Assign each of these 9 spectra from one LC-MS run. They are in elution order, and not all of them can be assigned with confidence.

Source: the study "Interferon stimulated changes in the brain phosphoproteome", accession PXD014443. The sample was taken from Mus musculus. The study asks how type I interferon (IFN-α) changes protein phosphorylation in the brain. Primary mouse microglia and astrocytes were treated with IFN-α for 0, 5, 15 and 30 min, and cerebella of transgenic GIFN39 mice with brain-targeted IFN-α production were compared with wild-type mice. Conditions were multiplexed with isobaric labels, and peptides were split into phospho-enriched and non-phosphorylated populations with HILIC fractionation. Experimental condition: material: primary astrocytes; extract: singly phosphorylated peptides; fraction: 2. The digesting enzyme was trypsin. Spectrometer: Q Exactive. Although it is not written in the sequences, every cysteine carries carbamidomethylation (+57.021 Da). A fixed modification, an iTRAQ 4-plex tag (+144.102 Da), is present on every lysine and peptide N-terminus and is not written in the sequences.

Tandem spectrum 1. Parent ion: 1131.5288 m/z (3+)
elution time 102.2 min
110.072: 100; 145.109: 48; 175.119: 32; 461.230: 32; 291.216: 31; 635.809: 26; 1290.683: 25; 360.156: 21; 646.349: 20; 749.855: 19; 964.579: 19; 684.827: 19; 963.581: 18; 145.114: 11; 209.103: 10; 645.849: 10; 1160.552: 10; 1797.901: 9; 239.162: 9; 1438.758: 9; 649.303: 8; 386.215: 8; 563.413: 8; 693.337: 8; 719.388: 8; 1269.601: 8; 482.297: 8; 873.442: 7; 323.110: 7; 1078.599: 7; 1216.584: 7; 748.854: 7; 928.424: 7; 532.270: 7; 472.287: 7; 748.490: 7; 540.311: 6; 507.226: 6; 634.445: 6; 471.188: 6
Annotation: 110.072 [H immonium], 145.109 [whole tag], 209.103 [internal HA], 291.216 [y1], 360.156 [internal PFD], 461.230 [b3], 482.297 [y6 2+], 507.226 [internal PFDF], 532.270 [b4], 563.413 [y2], 634.445 [y3], 645.849 [y9 2+], 646.349 [y9 2+ isotope], 649.303 [b12-H3PO4 2+], 684.827 [b13-H3PO4 2+], 719.388 [y10 2+], 748.490 [y4], 748.854 [b14-H3PO4 2+], 928.424 [b17-H3PO4 2+], 963.581 [y6], 964.579 [y6 isotope], 1078.599 [y7], 1160.552 [b11-H3PO4], 1290.683 [y9]
Candidates, best first:
1. MGQAGS[Phospho]TISNSHAQPFDFPDDSQNAKK picked at isotope +2 [0.55]
2. MGQAGST[Phospho]ISNSHAQPFDFPDDSQNAKK picked at isotope +2 [0.20]
3. MGQAGSTIS[Phospho]NSHAQPFDFPDDSQNAKK picked at isotope +2 [0.10]
4. MGQAGSTISNS[Phospho]HAQPFDFPDDSQNAKK picked at isotope +2 [0.10]
Protein's organism: Mus musculus

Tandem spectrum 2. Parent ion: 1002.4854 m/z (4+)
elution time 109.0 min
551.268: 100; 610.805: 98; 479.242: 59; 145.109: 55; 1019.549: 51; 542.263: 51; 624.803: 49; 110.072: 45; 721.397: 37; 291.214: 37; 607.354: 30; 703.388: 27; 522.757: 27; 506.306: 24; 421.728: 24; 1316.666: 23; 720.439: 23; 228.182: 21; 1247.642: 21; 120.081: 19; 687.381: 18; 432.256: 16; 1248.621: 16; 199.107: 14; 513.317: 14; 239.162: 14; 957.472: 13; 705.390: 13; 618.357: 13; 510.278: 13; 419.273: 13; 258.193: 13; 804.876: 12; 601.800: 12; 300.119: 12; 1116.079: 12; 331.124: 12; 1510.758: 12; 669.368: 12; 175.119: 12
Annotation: 110.072 [H immonium], 120.081 [F immonium], 145.109 [whole tag], 199.107 [internal PT], 258.193 [b1], 291.214 [y1], 300.119 [internal PSD], 331.124 [internal SQD], 419.273 [y2], 421.728 [b7 2+], 432.256 [b3], 479.242 [b8 2+], 506.306 [y3], 510.278 [y8 2+], 513.317 [b4-H2O], 522.757 [b9 2+], 542.263 [b10-H2O 2+], 551.268 [b10 2+], 607.354 [y4], 618.357 [b5], 624.803 [b11 2+], 687.381 [b6-H2O], 705.390 [b6], 720.439 [y5], 721.397 [internal PTYSK], 804.876 [y13 2+], 957.472 [b8], 1019.549 [y8], 1116.079 [y18-H3PO4 2+], 1247.642 [y10], 1316.666 [y11-H3PO4], 1510.758 [y13-H3PO4]
Candidates, best first:
1. LSSVSSHDSGFVSQDPTYSKPPS[Phospho]PMPSDITSQK picked at isotope +1 [0.90]
2. LSSVSSHDSGFVSQ[Deamidated]DPTYSKPPS[Phospho]PMPSDITSQK [0.05]
Theoretical neutral mass: 4004.9080 Da; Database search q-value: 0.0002; Protein's organism: Mus musculus; Stretches of unproven order: V4-S5, V12-K20, P21-S23, P24-M25, P26-D28

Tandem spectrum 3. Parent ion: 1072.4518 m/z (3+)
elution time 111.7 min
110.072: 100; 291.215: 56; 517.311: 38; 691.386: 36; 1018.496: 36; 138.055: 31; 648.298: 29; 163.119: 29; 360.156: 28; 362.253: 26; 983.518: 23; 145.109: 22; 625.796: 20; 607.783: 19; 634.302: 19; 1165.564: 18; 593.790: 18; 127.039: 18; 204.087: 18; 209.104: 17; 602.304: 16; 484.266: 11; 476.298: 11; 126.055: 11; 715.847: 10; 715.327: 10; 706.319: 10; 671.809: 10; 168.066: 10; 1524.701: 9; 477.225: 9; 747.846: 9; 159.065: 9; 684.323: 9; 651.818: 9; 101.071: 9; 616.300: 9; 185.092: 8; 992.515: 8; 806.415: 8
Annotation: 101.071 [Q immonium], 110.072 [H immonium], 145.109 [whole tag], 291.215 [y1], 360.156 [internal PFD], 362.253 [y2], 476.298 [y3], 477.225 [b3], 484.266 [b4-CH4SO], 691.386 [y5], 806.415 [y6], 1018.496 [y8], 1165.564 [y9], 1524.701 [y12]
Candidates, best first:
1. M[Oxidation]GQAGS[Phospho]TISNS[Phospho]HAQPFDFPDDSQNAK picked at isotope +1 [0.30]
2. M[Oxidation]GQAGS[Phospho]TIS[Phospho]NSHAQPFDFPDDSQNAK picked at isotope +1 [0.20]
3. M[Oxidation]GQAGS[Phospho]T[Phospho]ISNSHAQPFDFPDDSQNAK picked at isotope +1 [0.10]
4. M[Oxidation]GQAGST[Phospho]ISNS[Phospho]HAQPFDFPDDSQNAK picked at isotope +1 [0.10]

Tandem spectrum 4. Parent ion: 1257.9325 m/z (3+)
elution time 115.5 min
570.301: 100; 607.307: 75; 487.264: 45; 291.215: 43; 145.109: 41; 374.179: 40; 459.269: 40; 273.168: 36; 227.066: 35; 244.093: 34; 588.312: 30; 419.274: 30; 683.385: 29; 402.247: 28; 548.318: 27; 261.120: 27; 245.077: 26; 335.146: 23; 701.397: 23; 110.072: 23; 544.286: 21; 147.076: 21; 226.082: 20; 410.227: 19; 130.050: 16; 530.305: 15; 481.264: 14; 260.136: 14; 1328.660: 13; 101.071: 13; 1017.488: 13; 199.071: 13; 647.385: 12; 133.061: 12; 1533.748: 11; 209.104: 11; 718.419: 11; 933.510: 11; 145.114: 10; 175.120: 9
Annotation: 101.071 [Q immonium], 110.072 [H immonium], 145.109 [whole tag], 273.168 [b1], 291.215 [y1], 402.247 [y2-NH3], 410.227 [b2], 419.274 [y2], 481.264 [b3], 530.305 [y3-H2O], 548.318 [y3], 607.307 [b5-H3PO4], 647.385 [y4], 701.397 [y5-NH3], 718.419 [y5], 933.510 [y7], 1017.488 [b9-H3PO4]
Candidates, best first:
1. QHAGS[Phospho]PPTDMRPAPTSGFPISDYTTTNAVEQK picked at isotope +2 [0.75]
2. QHAGS[Phospho]PPTDMRPAPTSGFPISDYTTTN[Deamidated]AVEQK picked at isotope +1 [0.10]
Protein's organism: Mus musculus

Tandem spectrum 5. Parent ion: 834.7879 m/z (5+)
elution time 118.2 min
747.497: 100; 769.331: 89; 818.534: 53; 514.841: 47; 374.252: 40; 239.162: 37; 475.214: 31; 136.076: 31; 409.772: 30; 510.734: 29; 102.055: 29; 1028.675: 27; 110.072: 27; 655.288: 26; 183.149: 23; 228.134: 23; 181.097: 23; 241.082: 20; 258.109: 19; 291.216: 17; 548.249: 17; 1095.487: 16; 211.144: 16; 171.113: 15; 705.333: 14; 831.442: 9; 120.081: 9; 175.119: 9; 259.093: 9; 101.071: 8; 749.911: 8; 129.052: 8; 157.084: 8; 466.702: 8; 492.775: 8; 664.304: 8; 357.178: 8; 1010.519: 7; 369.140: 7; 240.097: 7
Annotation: 101.071 [Q immonium], 102.055 [E immonium], 136.076 [Y immonium], 183.149 [internal PI-CO], 211.144 [internal PI], 228.134 [internal VQ], 240.097 [internal QE-H2O], 241.082 [internal EE-H2O], 258.109 [internal QE], 259.093 [internal EE], 291.216 [y1], 357.178 [internal VQE], 374.252 [y4 2+], 409.772 [y5 2+], 514.841 [y7 2+], 655.288 [b4], 705.333 [b5-CH4SO], 747.497 [y4], 749.911 [y12-H3PO4 2+], 769.331 [b5], 818.534 [y5], 831.442 [y13-H3PO4 2+], 1028.675 [y7], 1095.487 [b9]
Candidates, best first:
1. YM[Oxidation]AENPTAGVVQEEEEDNLEYDS[Phospho]DGNPIAPSKK picked at isotope +2 [0.90]
Theoretical neutral mass: 4166.8881 Da; Protein's organism: Mus musculus; Stretches of unproven order: Y1-E4, P6-G9, V10-N26, P27-I28, P30-K32

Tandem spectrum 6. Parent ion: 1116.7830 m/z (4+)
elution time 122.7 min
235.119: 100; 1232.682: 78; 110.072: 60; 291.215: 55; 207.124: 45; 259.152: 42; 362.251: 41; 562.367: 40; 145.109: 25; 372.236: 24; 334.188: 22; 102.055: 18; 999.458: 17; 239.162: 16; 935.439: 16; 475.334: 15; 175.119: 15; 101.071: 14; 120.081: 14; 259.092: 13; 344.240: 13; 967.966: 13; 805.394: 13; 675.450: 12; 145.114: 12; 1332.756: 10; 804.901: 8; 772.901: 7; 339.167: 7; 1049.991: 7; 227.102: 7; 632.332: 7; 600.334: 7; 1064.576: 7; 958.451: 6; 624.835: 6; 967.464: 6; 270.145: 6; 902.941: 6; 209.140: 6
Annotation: 101.071 [Q immonium], 102.055 [E immonium], 110.072 [H immonium], 120.081 [F immonium], 145.109 [whole tag], 207.124 [internal PH-CO], 235.119 [internal PH], 259.092 [internal EE], 259.152 [b1], 270.145 [internal PAT], 291.215 [y1], 334.188 [internal PHV], 344.240 [a2], 362.251 [y2], 372.236 [b2], 475.334 [y3], 562.367 [y4], 632.332 [b8 2+], 675.450 [y5], 804.901 [b11-H3PO4 2+], 999.458 [b14-H3PO4 2+], 1232.682 [y10]
Candidates, best first:
1. NIM[Oxidation]TQQKDS[Phospho]FEMEEVQSTEGEAPHVPATCQLSLAK picked at isotope +2 [0.65]
2. NIM[Oxidation]T[Phospho]QQKDSFEMEEVQSTEGEAPHVPATCQLSLAK picked at isotope +2 [0.15]
Protein's organism: Mus musculus

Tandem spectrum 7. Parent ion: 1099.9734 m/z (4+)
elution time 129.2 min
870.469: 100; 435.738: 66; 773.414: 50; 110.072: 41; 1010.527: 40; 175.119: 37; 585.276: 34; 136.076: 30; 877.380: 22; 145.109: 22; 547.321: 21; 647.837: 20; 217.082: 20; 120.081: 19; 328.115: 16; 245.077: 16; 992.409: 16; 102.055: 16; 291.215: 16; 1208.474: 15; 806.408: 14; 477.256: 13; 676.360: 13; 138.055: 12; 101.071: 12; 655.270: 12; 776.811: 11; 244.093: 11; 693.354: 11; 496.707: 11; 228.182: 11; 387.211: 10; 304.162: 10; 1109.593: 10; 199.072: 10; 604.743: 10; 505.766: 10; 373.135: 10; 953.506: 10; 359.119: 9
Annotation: 101.071 [Q immonium], 102.055 [E immonium], 110.072 [H immonium], 136.076 [Y immonium], 145.109 [whole tag], 175.119 [y1], 199.072 [internal DT-H2O], 217.082 [internal DT], 244.093 [internal DQ], 245.077 [internal ED], 359.119 [internal NDE], 373.135 [internal DQE], 387.211 [y7 2+], 435.738 [y8 2+], 477.256 [y9-H3PO4 2+], 496.707 [b7 2+], 505.766 [y10-H3PO4 2+], 547.321 [y5], 585.276 [b4], 604.743 [b9 2+], 655.270 [b10 2+], 676.360 [y6], 773.414 [y7], 776.811 [b13 2+], 870.469 [y8], 877.380 [b6], 953.506 [y9-H3PO4], 992.409 [b7], 1010.527 [y10-H3PO4], 1109.593 [y11-H3PO4], 1208.474 [b9]
Candidates, best first:
1. HTSDYEDTDTEGGAYTDQELDETLNDEVGT[Phospho]PPESAITR picked at isotope +1 [0.80]
2. HTSDYEDTDTEGGAYTDQELDETLN[Deamidated]DEVGT[Phospho]PPESAITR [0.05]
Protein's organism: Mus musculus

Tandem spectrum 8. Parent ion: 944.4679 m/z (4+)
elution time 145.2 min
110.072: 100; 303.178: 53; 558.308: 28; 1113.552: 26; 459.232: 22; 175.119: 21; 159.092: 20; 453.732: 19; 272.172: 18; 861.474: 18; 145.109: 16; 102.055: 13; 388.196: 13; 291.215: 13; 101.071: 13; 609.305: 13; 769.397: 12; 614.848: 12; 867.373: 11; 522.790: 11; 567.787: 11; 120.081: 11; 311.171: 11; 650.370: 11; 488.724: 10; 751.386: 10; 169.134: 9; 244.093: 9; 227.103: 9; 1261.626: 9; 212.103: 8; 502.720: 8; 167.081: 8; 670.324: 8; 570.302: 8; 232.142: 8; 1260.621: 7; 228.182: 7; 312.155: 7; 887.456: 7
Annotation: 101.071 [Q immonium], 102.055 [E immonium], 110.072 [H immonium], 120.081 [F immonium], 145.109 [whole tag], 175.119 [y1], 212.103 [internal PN], 227.103 [internal EP], 232.142 [b1], 244.093 [internal QD], 303.178 [y2], 311.171 [internal PNV], 388.196 [b3-H3PO4], 453.732 [b8-H3PO4 2+], 459.232 [b4-H3PO4], 502.720 [b8 2+], 567.787 [b10-H3PO4 2+], 670.324 [b6-H3PO4], 769.397 [b7-H3PO4], 867.373 [b7], 887.456 [y7], 1113.552 [y9], 1260.621 [y10], 1261.626 [y10 isotope]
Candidates, best first:
1. SS[Phospho]SAPNVHIN[Deamidated]TIEPVNIDEKFPEVELQDQR [0.65]
2. SSS[Phospho]APNVHINTIEPVNIDEKFPEVELQDQR picked at isotope +1 [0.10]
3. SS[Phospho]SAPNVHINTIEPVNIDEKFPEVELQDQR picked at isotope +1 [0.05]
Protein's organism: Mus musculus

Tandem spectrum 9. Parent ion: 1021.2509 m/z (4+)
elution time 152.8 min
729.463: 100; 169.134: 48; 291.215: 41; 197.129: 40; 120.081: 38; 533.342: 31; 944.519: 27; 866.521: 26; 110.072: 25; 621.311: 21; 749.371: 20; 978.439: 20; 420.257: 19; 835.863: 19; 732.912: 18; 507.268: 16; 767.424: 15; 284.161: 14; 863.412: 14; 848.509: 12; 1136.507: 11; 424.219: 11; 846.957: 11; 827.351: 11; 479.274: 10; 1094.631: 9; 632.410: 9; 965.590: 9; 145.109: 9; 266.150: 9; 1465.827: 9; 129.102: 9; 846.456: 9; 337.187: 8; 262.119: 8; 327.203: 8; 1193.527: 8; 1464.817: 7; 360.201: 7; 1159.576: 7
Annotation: 110.072 [H immonium], 120.081 [F immonium], 145.109 [whole tag], 169.134 [internal VP-CO], 197.129 [internal VP], 262.119 [internal FN], 266.150 [internal PVS-H2O], 284.161 [internal PVS], 291.215 [y1], 327.203 [internal GLGV], 360.201 [b3], 420.257 [y2], 479.274 [a4], 507.268 [b4], 533.342 [y3], 621.311 [b5], 632.410 [y4], 729.463 [y5], 732.912 [y12 2+], 749.371 [b6], 767.424 [y13-H3PO4 2+], 846.456 [y15-H3PO4 2+], 846.957 [y15-H3PO4 2+ isotope], 848.509 [y6-H2O], 863.412 [b7], 866.521 [y6], 944.519 [y17-H3PO4 2+], 965.590 [y7], 1094.631 [y8], 1464.817 [y12], 1465.827 [y12 isotope]
Candidates, best first:
1. GTGFNQNNGTGSENFGLGVVPVSAS[Phospho]PSSVEVHPVLEK picked at isotope +2 [0.85]
Theoretical neutral mass: 4078.9881 Da; Protein's organism: Mus musculus; Stretches of unproven order: G1-G3, N8-S25, P26-V29